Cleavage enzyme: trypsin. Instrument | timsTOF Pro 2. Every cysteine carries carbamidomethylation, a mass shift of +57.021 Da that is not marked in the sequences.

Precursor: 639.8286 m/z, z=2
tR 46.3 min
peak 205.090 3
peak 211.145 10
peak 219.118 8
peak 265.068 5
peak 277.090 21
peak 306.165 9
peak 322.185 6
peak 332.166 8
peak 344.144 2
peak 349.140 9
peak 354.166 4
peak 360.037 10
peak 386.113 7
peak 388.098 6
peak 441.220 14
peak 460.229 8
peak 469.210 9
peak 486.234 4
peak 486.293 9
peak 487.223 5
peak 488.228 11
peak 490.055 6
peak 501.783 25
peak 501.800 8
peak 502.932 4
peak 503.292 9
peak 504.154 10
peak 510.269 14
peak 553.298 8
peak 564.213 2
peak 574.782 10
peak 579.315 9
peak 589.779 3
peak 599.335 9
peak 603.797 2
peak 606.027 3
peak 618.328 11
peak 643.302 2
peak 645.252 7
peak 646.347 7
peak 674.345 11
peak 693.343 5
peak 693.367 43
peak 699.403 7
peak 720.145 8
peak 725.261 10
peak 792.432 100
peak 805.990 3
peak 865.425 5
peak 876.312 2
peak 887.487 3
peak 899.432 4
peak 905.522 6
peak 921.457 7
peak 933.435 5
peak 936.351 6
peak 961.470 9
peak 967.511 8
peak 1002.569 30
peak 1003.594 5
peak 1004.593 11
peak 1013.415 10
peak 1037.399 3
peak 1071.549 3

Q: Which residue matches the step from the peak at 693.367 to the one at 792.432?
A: Subtraction gives 99.065, which matches the residue mass of valine (V) (99.068).

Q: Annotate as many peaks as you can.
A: y2+ = 322.185; y5+ = 579.315; y7+ = 693.367; y8+ = 792.432; y9+ = 905.522; y10+ = 1002.569; y10++ = 501.783; b2+ = 277.090; b4+ = 487.223; b6+ = 643.302; y6-H2O+ = 618.328; b4-H2O+ = 469.210; int PI = 211.145

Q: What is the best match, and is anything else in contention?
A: EM(ox)PIVGGSGLFR
How sure: very high

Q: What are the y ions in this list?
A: y2, y5, y7, y8, y9 and y10.

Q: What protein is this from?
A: Dirigent protein 20 (DIR20, Q9C891), residues 145 to 156.